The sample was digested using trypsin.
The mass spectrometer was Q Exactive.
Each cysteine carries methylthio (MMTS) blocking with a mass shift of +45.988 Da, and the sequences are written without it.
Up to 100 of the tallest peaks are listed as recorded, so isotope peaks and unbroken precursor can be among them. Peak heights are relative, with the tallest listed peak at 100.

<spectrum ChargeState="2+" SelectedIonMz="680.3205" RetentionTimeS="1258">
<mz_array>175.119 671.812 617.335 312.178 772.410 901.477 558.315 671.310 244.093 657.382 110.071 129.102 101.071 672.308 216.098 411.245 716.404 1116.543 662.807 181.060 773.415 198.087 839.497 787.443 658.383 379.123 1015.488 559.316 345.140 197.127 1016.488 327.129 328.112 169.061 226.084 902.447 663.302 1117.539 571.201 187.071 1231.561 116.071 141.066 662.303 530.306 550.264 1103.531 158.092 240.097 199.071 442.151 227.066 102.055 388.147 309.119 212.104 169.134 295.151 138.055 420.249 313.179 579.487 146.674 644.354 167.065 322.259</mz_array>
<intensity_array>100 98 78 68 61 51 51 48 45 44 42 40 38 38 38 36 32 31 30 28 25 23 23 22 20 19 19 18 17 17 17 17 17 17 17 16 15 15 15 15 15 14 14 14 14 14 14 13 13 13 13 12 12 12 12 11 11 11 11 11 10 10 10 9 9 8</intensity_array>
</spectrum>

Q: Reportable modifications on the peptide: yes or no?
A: No, none.

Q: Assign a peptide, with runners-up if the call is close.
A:
1. QDTNEDVFVHR, very strong

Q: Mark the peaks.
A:
- a1, 101.071
- E immonium, 102.055
- H immonium, 110.071
- y1-NH3, 158.092
- y1, 175.119
- a2, 216.098
- b2-H2O, 226.084
- b2-NH3, 227.066
- b2, 244.093
- y2-NH3, 295.151
- y2, 312.178
- y2 iso1, 313.179
- b3-H2O, 327.129
- b3-NH3, 328.112
- b3, 345.140
- y3, 411.245
- y9-NH3++, 550.264
- y4, 558.315
- y4 iso1, 559.316
- b5-NH3, 571.201
- y5, 657.382
- y5 iso1, 658.383
- precursor-H2O++, 671.310
- y6, 772.410
- y6 iso1, 773.415
- y8, 1015.488
- y8 iso1, 1016.488
- y9, 1116.543
- y9 iso1, 1117.539
- y10, 1231.561